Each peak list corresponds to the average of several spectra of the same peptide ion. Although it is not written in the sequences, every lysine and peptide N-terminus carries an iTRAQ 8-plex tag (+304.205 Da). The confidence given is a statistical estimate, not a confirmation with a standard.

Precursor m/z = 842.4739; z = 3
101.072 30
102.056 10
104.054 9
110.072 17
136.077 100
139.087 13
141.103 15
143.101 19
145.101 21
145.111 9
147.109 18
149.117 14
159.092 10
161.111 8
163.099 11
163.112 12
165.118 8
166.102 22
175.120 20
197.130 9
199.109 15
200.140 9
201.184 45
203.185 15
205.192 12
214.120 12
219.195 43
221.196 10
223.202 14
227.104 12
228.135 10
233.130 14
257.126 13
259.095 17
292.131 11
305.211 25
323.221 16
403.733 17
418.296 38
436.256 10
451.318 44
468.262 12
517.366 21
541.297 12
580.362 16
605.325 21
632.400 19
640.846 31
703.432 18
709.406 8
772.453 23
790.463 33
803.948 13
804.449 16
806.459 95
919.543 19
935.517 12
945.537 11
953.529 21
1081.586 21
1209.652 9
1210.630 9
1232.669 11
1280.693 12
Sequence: LVDASYQQAVNLLPEEK [0.99]
PTMs: only the fixed ones | Chemical formula: C99[13C]14H185N27[15N]2O35 | Matched intensity: 56% | Protein's organism: Escherichia coli | Order not fixed by the main ion series: V10-L12
Fragment annotation: y1 +K at 451.318, y2 +E at 580.362, y3 +E at 709.406, y4 +P at 806.459, y4++ at 403.733, y5 +L at 919.543, b1 +L at 418.296, b2 +V at 517.366, b3 +D at 632.400, b4 +A at 703.432, b5 +S at 790.463, b6 +Y at 953.529, b7 +Q at 1081.586, b8 +Q at 1209.652, b9 +A at 1280.693, b5-H2O at 772.453, b6-H2O at 935.517, int. PE-CO at 199.109, int. NL-CO at 200.140, int. VN at 214.120, int. PE at 227.104, int. NL at 228.135, int. QQ at 257.126, int. EE at 259.095, int. YQ at 292.131, Imm-Q at 101.072, Imm-E at 102.056, Imm-Y at 136.077, tag ion at 305.211

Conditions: Organism: Escherichia coli. The method of fragmentation was HCD.